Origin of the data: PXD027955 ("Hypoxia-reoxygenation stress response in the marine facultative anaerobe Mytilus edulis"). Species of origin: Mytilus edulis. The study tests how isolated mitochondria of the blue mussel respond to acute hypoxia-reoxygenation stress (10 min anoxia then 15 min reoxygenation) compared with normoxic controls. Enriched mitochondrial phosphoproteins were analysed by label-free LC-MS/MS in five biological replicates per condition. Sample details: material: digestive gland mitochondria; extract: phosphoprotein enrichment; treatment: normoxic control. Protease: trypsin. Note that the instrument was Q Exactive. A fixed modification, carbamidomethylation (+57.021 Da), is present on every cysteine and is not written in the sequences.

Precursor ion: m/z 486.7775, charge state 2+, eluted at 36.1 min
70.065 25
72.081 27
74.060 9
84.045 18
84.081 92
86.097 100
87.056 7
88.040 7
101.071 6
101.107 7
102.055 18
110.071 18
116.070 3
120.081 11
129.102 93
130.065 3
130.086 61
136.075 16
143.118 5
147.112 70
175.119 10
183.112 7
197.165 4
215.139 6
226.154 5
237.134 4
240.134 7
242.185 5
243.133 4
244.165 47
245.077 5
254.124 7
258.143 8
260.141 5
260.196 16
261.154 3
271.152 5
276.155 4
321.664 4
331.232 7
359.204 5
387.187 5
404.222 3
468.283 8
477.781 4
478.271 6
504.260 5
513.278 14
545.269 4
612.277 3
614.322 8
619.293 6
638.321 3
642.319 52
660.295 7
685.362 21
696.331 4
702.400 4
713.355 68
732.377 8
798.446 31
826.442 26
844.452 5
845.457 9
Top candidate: NRLEEALK, 99%
Mods: none | Elemental formula: C41H73N13O14 | Calculated monoisotopic mass: 971.5400 Da | Explained intensity: 70% | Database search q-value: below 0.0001 | Protein: SPTA (MEDL_68691, A0A8S3VPY6) | Location: 818-825 | Taxon: Mytilus edulis | Measured neutral mass: 971.540 Da | Order not fixed by the main ion series: N1-R2, L3-E4
Matched peaks: {"y(1)+": 147.112, "y(2)+": 260.196, "y(3)+": 331.232, "y(6)+": 702.400, "b(2)+": 271.152, "b(4)+": 513.278, "b(5)+": 642.319, "b(5)++": 321.664, "b(6)+": 713.355, "b(7)+": 826.442, "y(1)-H2O+": 129.102, "y(1)-NH3+": 130.086, "y(2)-H2O+": 242.185, "b(2)-NH3+": 254.124, "b(6)-NH3+": 696.331, "a(1)+": 87.056, "a(5)+": 614.322, "a(6)+": 685.362, "a(7)+": 798.446, "internal LE-CO": 215.139, "internal LE": 243.133, "immonium E-H2O": 84.045, "immonium K-NH3": 84.081, "immonium L/I": 86.097, "immonium K": 101.107, "immonium E": 102.055}